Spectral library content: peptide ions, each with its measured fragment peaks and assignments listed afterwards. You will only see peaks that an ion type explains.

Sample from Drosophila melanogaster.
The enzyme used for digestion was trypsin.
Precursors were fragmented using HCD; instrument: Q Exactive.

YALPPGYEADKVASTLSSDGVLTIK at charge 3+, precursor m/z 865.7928
235.107;100 "b2"|136.076;79 "imm. Y"|919.514;43 "y9"|
207.113;42 "a2"|129.102;39 "y1-H2O"|1124.585;35 "y22^2+"|
147.113;26 "y1"|474.327;22 "y4"|201.123;22 "internal LS"|
832.481;22 "y8"|215.139;21 "internal TL"|361.245;21 "y3"|
130.086;20 "y1-NH3"|1032.599;18 "y10"|1076.055;17 "y21^2+"|
630.417;17 "y6"|187.143;15 "internal TL-CO"|197.129;14 "internal TL-H2O"|
1291.693;13 "y13"|211.144;12 "internal LP"|260.196;12 "y2"|
229.154;12 "y4-NH3^2+"|348.191;11 "b3"|633.247;11 "internal PGYEAD"|
1220.663;10 "y12"|1027.520;10 "y20^2+"|102.055;10 "imm. E"|
173.128;10 "internal LS-CO"
How sure: 0.99

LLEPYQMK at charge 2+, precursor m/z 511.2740
199.180;100 "a2"|795.373;71 "y6"|147.113;32 "y1"|
227.175;27 "b2"|129.102;23 "y1-H2O"|130.086;19 "y1-NH3"|
908.459;12 "y7"|136.075;8 "imm. Y"|104.053;8 "imm. M"|
278.153;7 "y2"|890.450;5 "y7-H2O"|777.366;5 "y6-H2O"|
328.223;5 "a3"|101.071;3 "imm. Q"
How sure: 0.90

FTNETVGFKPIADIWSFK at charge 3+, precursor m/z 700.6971
120.081;100 "imm. F"|129.102;55 "y1-H2O"|1076.579;22 "y9"|
221.128;20 "a2"|147.113;14 "y1"|159.092;13 "imm. W"|
249.123;12 "b2"|130.086;10 "y1-NH3"|567.294;8 "y4"|
294.181;8 "y2"|381.214;7 "y3"|866.439;7 "y7"|
102.055;6 "imm. E"|680.381;6 "y5"|795.392;5 "y6"
How sure: 0.99